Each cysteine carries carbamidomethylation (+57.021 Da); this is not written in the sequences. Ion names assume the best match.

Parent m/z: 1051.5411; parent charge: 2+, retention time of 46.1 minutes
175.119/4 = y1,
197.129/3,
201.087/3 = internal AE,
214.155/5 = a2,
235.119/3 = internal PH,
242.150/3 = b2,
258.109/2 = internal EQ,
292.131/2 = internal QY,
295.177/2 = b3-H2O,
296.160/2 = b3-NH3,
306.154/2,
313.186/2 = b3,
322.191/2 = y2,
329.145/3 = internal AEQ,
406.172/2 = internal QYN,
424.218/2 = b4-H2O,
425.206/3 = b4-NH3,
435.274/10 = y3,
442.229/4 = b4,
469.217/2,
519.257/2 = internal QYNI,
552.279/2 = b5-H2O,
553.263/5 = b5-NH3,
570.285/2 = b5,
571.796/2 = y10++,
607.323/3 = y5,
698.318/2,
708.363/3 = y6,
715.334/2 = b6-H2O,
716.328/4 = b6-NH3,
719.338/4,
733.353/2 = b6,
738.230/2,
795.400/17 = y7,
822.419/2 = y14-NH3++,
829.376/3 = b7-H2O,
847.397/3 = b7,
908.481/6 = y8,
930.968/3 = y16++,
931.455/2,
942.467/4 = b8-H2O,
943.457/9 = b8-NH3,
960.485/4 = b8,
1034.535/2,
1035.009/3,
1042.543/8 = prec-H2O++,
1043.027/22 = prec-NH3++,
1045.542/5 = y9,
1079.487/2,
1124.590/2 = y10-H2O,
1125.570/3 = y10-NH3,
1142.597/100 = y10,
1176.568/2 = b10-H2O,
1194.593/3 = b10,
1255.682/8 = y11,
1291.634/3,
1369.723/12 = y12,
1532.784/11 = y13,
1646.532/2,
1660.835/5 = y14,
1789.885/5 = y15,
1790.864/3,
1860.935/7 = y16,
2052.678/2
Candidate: QIAEQYNIPHISTGDIFR - firm
Modified residues: none
Molecular formula: C94H144N26O29
Error: +4.0 ppm
Cleavages seen: 15 of 17
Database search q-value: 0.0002
From protein: Adenylate kinase (adk, B0MGV8)

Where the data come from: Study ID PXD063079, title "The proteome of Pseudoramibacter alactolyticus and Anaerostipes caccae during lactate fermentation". Organisms in this study: Anaerostipes caccae and Pseudoramibacter alactolyticus. Experimental condition: material: cells; time: mid-exponential phase. Cleavage enzyme: trypsin. The instrument was Q Exactive, and the fragmentation method was HCD.